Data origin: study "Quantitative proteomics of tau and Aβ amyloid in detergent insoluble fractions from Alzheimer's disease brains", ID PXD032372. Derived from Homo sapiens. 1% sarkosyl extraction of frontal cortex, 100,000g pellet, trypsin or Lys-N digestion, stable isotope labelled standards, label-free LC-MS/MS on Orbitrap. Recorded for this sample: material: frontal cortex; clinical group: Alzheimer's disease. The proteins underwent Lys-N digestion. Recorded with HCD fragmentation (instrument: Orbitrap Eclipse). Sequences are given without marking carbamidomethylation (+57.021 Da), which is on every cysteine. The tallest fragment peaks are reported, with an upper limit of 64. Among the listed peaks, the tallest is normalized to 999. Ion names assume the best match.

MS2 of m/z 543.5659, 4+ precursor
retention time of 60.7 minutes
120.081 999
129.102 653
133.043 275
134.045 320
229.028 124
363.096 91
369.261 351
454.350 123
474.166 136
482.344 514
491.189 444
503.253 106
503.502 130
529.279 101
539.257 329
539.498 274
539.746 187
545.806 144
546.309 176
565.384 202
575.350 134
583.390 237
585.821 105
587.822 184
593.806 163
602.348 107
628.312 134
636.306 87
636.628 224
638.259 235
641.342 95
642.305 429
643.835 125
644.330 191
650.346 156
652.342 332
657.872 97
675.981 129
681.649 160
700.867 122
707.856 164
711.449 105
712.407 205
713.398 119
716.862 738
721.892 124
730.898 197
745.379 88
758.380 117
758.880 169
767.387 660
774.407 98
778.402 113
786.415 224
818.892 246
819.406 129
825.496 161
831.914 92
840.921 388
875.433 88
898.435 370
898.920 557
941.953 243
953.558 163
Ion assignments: 575.35 = y5, 712.41 = y6, 825.50 = y7, 953.56 = y8, 545.81 = y9++, 602.35 = y10++, 730.90 = y12++, 369.26 = b3, 482.34 = b4, 583.39 = b5, 711.45 = b6, 657.87 = y11-NH3++, 721.89 = y12-H2O++, 786.42 = y13-NH3++, 565.38 = b5-H2O, 454.35 = a4, 546.31 = y9++ 13C
Proposed peptides:
1. RLVLTQEQLHQLHSRLIS 0.99
Mods: none
Molecular formula: C95H163N31O27
Mass error: +0.5 ppm
Bonds covered: 10 of 17
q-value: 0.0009
Protein: Dynactin subunit 1 (DCTN1, Q14203)
Location: 1261-1278
Organism: Homo sapiens
Neutral mass: 2170.234 Da
Termini: one end was not made by the enzyme
Order not shown by the fragments: R1-V3, E7-Q8, S14-S18